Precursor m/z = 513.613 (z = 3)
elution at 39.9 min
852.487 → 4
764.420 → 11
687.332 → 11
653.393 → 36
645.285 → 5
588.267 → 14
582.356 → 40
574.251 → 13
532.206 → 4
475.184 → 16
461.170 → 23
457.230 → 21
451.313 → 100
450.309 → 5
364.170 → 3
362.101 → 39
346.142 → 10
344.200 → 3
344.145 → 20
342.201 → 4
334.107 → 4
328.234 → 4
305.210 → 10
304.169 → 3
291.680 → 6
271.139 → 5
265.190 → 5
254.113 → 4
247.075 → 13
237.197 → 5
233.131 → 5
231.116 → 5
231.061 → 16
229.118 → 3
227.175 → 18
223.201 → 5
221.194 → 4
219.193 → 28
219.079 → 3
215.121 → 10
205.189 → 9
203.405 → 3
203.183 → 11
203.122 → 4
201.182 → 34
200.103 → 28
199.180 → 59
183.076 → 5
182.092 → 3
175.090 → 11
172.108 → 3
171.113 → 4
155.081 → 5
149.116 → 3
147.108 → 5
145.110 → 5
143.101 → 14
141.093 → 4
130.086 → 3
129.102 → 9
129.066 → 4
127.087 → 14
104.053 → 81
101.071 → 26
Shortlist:
1. LIDDMVAQAMK(itraq8) (0.99)
PTMs: an iTRAQ 8-plex tag on K11
Formula: C59[13C]7H115N16[15N]O20S2
Calculated monoisotopic mass: 1537.8151 Da
Cleavages seen: 8 of 10
Protein's organism: Ctenopharyngodon idella
Residues whose order the peaks leave open: A7-Q8
Ion assignments: 101.07: immonium Q, 104.05: immonium M, 171.11: internal VA, 172.11: internal AQ-CO, 199.18: a2, 200.10: internal AQ, 203.12: internal MV-CO, 219.08: internal DM-CO, 227.18: b2, 229.12: internal ID, 231.06: internal DD, 231.12: internal MV, 247.08: internal DM, 271.14: internal AQA, 291.68: y2(2+), 305.21: whole tag, 342.20: b3, 344.15: internal IDD, 346.14: internal DMV, 362.10: internal DDM, 451.31: y1, 457.23: b4, 461.17: internal DDMV, 475.18: internal IDDM, 582.36: y2, 588.27: b5, 653.39: y3, 687.33: b6, 764.42: y4-NH3, 852.49: y5

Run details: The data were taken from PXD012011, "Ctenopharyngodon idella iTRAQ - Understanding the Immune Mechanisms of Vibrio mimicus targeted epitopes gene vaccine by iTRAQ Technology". The sample comes from Ctenopharyngodon idella. The peptides result from digestion with trypsin. MS/MS acquired on Q Exactive.